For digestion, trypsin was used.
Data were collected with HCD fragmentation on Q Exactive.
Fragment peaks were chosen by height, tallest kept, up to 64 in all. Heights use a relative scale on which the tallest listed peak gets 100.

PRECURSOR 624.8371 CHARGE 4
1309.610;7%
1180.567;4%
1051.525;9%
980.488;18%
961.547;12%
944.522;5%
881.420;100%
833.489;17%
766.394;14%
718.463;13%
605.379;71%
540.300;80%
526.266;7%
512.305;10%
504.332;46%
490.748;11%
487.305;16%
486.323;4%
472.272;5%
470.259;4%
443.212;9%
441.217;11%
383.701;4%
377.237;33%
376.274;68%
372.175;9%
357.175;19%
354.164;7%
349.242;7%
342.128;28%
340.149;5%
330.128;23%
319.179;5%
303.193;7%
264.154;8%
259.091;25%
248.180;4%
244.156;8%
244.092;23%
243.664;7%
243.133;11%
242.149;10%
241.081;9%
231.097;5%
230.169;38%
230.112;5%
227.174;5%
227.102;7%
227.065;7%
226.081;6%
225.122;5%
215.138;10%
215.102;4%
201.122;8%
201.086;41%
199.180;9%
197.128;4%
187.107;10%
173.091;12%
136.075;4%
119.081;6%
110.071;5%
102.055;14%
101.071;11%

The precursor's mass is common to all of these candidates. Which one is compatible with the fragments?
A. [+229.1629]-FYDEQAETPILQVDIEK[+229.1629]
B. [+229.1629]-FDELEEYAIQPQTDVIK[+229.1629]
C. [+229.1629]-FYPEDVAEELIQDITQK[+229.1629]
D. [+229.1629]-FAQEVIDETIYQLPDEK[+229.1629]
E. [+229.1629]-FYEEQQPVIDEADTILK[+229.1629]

Answer: C
b and y ions with a match: 3 for A, 2 for B, 15 for C, 2 for D and 3 for E.

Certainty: 0.99
Matched peaks:
* 881.420 = b5
* 540.300 = b2
* 605.379 = y3
* 376.274 = y1
* 504.332 = y2
* 201.086 = internal-AE
* 230.169 = whole tag
* 377.237 = b1
* 342.128 = internal-PED
* 259.091 = internal-EE
* 244.092 = internal-QD
* 330.128 = internal-AEE
* 357.175 = internal-IQD
* 980.488 = b6
* 833.489 = y5
* 487.305 = y2-NH3
* 102.055 = immonium E
* 766.394 = b4
* 718.463 = y4
* 173.091 = internal-AE-CO
* 961.547 = y6
* 243.133 = internal-EL
* 101.071 = immonium Q
* 215.138 = internal-IT
* 242.149 = internal-IQ
* 512.305 = a2
* 187.107 = internal-DV-CO
* 199.180 = internal-LI-CO
* 1051.525 = b7
* 372.175 = internal-EEL
* 443.212 = internal-AEEL
* 241.081 = internal-EE-H2O
* 244.156 = y2-NH3²⁺
* 227.102 = internal-PE
* 354.164 = internal-EEL-H2O
* 349.242 = a1
* 303.193 = y3²⁺
* 1309.610 = b9
* 944.522 = y6-NH3
* 230.112 = internal-TQ
* 231.097 = internal-EE-CO
* 227.174 = internal-LI
* 472.272 = y6-H2O²⁺
* 225.122 = internal-EL-H2O
* 136.075 = immonium Y
* 197.128 = internal-IT-H2O
* 215.102 = internal-DV
* 1180.567 = b8
* 470.259 = internal-LIQD
* 486.323 = y2-H2O